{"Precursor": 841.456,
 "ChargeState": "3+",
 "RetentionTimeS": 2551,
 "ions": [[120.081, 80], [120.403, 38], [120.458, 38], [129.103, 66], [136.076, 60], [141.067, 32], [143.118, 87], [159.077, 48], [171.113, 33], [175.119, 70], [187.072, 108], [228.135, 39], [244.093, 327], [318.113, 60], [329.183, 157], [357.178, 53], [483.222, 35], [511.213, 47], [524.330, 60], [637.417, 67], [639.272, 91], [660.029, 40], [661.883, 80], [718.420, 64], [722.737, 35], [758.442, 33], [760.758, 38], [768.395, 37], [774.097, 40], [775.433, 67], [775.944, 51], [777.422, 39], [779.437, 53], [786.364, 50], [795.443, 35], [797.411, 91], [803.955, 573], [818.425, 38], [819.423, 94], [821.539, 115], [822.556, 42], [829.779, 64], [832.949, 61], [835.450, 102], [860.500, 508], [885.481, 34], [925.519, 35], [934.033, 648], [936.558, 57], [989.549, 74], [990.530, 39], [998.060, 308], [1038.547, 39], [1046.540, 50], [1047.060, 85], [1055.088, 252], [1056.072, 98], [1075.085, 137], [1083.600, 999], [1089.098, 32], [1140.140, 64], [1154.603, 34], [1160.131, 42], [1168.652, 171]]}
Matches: {"GEGLGNQFLGNIRETDAILHVLR": "99%"}
Molecular formula: C110H180N34O34; Intensity explained: 78%; Bonds covered: 15 of 22; Protein match: Ribosome-binding ATPase YchF (ychF, F0RCS1); Protein positions: 81-103; Taxon: Cellulophaga lytica; Observed mass: 2521.346 Da; Order not shown by the fragments: G1-E2, G10-N11, R13-T15, A17-I18, H20-L22
Fragment ions: y1 = 175.119 | y4 = 524.330 | y5 = 637.417 | y7 = 821.539 | y8 = 936.558 | y11 2+ = 661.883 | y12 2+ = 718.420 | y14 2+ = 803.955 | y15 2+ = 860.500 | y16 2+ = 934.033 | y17 2+ = 998.060 | y18 2+ = 1055.088 | y19 2+ = 1083.600 | y20 2+ = 1140.140 | y21 2+ = 1168.652 | y21 3+ = 779.437 | b2 = 187.072 | b3 = 244.093 | b4 = 357.178 | y14-NH3 2+ = 795.443 | y16-NH3 2+ = 925.519 | y17-NH3 2+ = 989.549 | y19-NH3 2+ = 1075.085 | y21-NH3 2+ = 1160.131 | b6-NH3 = 511.213 | b7-NH3 = 639.272 | a2 = 159.077 | a4 = 329.183 | precursor-H2O 3+ = 835.450 | internal GL-CO = 143.118 | internal GL = 171.113 | internal NI = 228.135 | imm. F = 120.081

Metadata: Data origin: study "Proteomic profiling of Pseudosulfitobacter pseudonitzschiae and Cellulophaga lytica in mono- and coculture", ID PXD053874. The study covers Cellulophaga lytica and Pseudosulfitobacter pseudonitzschiae. Enzyme used for proteolysis: trypsin. Which instrument and fragmentation? Orbitrap Exploris 480 and HCD.